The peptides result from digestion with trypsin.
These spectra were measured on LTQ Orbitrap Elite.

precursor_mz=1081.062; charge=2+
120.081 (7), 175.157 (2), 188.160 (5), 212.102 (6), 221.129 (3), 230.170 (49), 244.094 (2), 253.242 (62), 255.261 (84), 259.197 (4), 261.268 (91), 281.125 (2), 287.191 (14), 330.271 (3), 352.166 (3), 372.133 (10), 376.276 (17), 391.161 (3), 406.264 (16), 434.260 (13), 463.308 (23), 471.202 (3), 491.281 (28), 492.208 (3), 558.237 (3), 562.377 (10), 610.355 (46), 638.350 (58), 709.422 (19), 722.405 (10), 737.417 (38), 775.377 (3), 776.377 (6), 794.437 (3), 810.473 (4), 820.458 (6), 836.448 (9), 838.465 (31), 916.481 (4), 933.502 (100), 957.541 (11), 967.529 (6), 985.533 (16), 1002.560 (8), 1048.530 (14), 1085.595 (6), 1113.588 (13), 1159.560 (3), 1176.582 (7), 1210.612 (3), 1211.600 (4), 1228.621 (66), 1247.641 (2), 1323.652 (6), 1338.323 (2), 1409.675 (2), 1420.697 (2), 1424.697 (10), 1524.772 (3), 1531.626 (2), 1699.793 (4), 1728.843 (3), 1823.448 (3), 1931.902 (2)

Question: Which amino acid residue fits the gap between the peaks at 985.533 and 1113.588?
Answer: Observed 128.055, residue mass 128.059, matched to glutamine (Q).

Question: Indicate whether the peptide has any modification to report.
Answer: Yes. On the peptide: a TMT 6/10/11-plex tag on the N-terminus, carbamidomethylation on C12 and a TMT 6/10/11-plex tag on K15.

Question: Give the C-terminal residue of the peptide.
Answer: That is lysine (K).

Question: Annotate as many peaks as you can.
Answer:
376.276,y1 +K(tmt)
463.308,y2 +S
562.377,y3 +V
722.405,y4 +C(cam)
836.448,y5 +N
933.502,y6 +P
1048.530,y7 +D
1176.582,y8 +Q
1323.652,y9 +F
1424.697,y10 +T
287.191,b1 +(tmt)-G
434.260,b2 +F
491.281,b3 +G
638.350,b4 +F
737.417,b5 +V
838.465,b6 +T
985.533,b7 +F
1113.588,b8 +Q
1228.621,b9 +D
916.481,y6-NH3
1159.560,y8-NH3
820.458,b6-H2O
967.529,b7-H2O
1210.612,b9-H2O
1211.600,b9-NH3
259.197,a1
406.264,a2
610.355,a4
709.422,a5
810.473,a6
957.541,a7
1085.595,a8
212.102,PN internal
244.094,QD internal
352.166,FGF internal
372.133,PNC(cam) internal
391.161,FQD internal
471.202,PNC(cam)V internal
492.208,TFQD internal
558.237,PNC(cam)VS internal
120.081,Imm-F
230.170,cleaved tag

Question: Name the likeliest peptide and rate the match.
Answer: (tmt)-GFGFVTFQDPNC(cam)VSK(tmt)
Conf.: 99%
Not ruled out: n/a

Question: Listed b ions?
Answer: b1, b2, b3, b4, b5, b6, b7, b8 and b9.